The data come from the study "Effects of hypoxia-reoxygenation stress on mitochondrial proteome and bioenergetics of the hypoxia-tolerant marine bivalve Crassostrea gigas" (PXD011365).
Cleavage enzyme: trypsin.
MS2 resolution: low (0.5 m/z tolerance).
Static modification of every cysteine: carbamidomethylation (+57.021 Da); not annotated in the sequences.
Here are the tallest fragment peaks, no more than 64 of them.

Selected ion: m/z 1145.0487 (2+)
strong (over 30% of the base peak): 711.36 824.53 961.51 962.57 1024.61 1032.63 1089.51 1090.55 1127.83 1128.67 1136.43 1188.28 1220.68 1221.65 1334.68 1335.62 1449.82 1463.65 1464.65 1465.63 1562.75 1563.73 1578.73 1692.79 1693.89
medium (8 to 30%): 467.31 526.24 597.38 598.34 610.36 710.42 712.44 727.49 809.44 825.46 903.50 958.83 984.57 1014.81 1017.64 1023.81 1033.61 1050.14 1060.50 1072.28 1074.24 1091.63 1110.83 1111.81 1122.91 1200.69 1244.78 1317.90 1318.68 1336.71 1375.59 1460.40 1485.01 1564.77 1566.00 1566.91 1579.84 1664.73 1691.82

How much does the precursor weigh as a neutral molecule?
A neutral mass of 2288.083 Da follows from (m/z − 1.00728) × 2.

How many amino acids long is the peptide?
Length: 20 residues.

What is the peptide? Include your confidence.
NQLELEVENMGAHLNAYTSR (0.99)

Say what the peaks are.
467.31: b4-H2O | 526.24: y4 | 597.38: y5 | 598.34: b5 | 710.42: b6-NH3 | 711.36: y6 | 712.44: y6 13C | 727.49: b6 | 809.44: b7-NH3 | 824.53: y7 | 825.46: y7 13C | 961.51: y8 | 962.57: y8 13C | 1032.63: y9 | 1033.61: y9 13C | 1089.51: y10 | 1090.55: y10 13C | 1136.43: prec-H2O^2 | 1200.69: b10 | 1220.68: y11 | 1221.65: y11 13C | 1334.68: y12 | 1335.62: y12 13C | 1463.65: y13 | 1464.65: y13 13C | 1562.75: y14 | 1563.73: y14 13C | 1578.73: b14 | 1579.84: b14 13C | 1691.82: y15 | 1692.79: b15 | 1693.89: b15 13C